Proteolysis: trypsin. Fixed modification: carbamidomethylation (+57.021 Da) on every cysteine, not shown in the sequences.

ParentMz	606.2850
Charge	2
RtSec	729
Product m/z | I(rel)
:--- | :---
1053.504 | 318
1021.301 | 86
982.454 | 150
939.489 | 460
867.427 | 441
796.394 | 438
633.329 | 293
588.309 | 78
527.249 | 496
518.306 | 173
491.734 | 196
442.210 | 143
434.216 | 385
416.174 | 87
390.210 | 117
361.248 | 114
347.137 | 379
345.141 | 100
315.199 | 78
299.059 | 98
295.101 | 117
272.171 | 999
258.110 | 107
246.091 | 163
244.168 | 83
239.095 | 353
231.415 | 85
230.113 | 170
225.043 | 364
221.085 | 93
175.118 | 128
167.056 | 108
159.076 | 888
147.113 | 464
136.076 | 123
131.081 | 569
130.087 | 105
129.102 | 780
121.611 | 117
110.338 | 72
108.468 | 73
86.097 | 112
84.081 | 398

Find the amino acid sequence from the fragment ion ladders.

The precursor sits at m/z 606.2850 with charge 2+, so the neutral mass is 1210.555 Da.

y ladder from the C-terminus, baseline water + proton = 19.018:
y1 175.118: +156.100 = R
y3 390.210: +215.092 = a gap that may be N + T, or Q + S (this step gives no order)
y4 518.306: +128.096 = K
y5 633.329: +115.023 = D
y6 796.394: +163.065 = Y
y7 867.427: +71.033 = A
y8 982.454: +115.027 = D
y9 1053.504: +71.050 = A
From the end of the y ladder to the whole peptide (MH+): 158.06 = a gap that may be A + S, or G + T (this step gives no order)

The b series goes from the N-terminus, and its starting value is a proton (1.007):
b2 159.076: +158.069 = a gap that may be A + S, or G + T (this step gives no order)
b3 230.113: +71.037 = A
b4 345.141: +115.028 = D
b5 416.174: +71.033 = A

Partial sequence: {158.069}ADAYDK{215.092}R.

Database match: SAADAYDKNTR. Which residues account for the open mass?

- SA: calculated 158.069, observed 158.069
- NT: calculated 215.091, observed 215.092
Whole peptide: calculated 1210.558 Da, measured 1210.555.

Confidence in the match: near certain
Annotated peaks: 175.118 [y1 +R] | 390.210 [y3 +NT] | 518.306 [y4 +K] | 633.329 [y5 +D] | 796.394 [y6 +Y] | 867.427 [y7 +A] | 434.216 [y7^2] | 982.454 [y8 +D] | 491.734 [y8^2] | 1053.504 [y9 +A] | 527.249 [y9^2] | 159.076 [b2 +SA] | 230.113 [b3 +A] | 345.141 [b4 +D] | 416.174 [b5 +A] | 131.081 [a2] | 258.110 [int AAD] | 84.081 [imm K-NH3] | 136.076 [imm Y]